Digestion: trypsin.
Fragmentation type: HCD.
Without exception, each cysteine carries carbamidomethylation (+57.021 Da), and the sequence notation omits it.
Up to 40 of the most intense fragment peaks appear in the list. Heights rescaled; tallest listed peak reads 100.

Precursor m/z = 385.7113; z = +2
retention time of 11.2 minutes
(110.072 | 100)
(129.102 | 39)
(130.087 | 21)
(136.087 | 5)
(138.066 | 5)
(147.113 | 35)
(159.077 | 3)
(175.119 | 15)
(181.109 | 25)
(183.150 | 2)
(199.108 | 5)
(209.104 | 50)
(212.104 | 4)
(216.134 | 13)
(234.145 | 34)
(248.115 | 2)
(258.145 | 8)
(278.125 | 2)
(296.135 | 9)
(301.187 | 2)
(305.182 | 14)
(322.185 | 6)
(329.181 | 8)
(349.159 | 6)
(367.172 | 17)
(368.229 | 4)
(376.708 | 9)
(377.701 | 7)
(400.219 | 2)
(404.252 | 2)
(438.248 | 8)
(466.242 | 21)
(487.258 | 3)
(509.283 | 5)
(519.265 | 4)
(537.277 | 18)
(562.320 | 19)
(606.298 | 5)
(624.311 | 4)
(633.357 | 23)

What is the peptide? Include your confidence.
HASAVASK, confident

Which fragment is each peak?
imm. H: 110.072
y1-H2O: 129.102
y1-NH3: 130.087
y1: 147.113
int. AS: 159.077
a2: 181.109
b2: 209.104
y2-H2O: 216.134
y2: 234.145
int. SAV: 258.145
b3-H2O: 278.125
b3: 296.135
y3: 305.182
int. ASAV: 329.181
b4-H2O: 349.159
b4: 367.172
p-H2O²⁺: 376.708
y4: 404.252
a5: 438.248
b5: 466.242
a6: 509.283
b6-H2O: 519.265
b6: 537.277
y6: 562.320
b7-H2O: 606.298
b7: 624.311
y7: 633.357

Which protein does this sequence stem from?
FMR1-interacting protein NUFIP2 (NUFIP2, Q7Z417), residues 323 to 330.